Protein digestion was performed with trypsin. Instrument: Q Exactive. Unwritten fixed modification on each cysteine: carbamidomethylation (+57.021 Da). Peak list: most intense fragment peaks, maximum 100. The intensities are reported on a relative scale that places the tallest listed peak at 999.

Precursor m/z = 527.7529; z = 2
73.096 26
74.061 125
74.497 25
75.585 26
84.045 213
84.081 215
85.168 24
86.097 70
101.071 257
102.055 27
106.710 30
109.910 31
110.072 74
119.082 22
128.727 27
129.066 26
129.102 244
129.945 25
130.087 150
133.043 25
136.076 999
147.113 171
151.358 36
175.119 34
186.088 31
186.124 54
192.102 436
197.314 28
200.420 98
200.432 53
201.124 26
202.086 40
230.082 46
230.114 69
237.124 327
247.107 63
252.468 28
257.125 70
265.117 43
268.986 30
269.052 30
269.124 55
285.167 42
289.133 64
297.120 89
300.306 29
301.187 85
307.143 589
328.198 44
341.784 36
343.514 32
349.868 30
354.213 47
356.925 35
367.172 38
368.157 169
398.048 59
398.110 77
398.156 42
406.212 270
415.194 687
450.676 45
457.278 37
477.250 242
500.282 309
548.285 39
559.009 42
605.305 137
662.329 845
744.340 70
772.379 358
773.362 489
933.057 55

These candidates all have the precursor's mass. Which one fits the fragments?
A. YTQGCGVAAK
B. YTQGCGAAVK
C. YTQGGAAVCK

It is C, YTQGGAAVCK. Ion matches (b and y): 4 for A, 4 for B and 8 for C.

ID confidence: secure, 99%
Annotated peaks: imm(Y) 136.076 | y7 662.329 | y2 307.143 | y8-NH3 773.362 | a2 237.124 | y3 406.212 | imm(Q) 101.071 | y1-H2O 129.102 | y4 477.250 | imm(K-NH3) 84.081 | imm(Q-NH3) 84.045 | y1 147.113 | y1-NH3 130.087 | y6 605.305 | imm(T) 74.061 | internal GGAA 257.125 | internal TQ 230.114 | y2-H2O 289.133 | b2-H2O 247.107 | b2 265.117 | y5 548.285 | internal QG 186.088 | internal GA 129.066 | imm(C(cam)) 133.043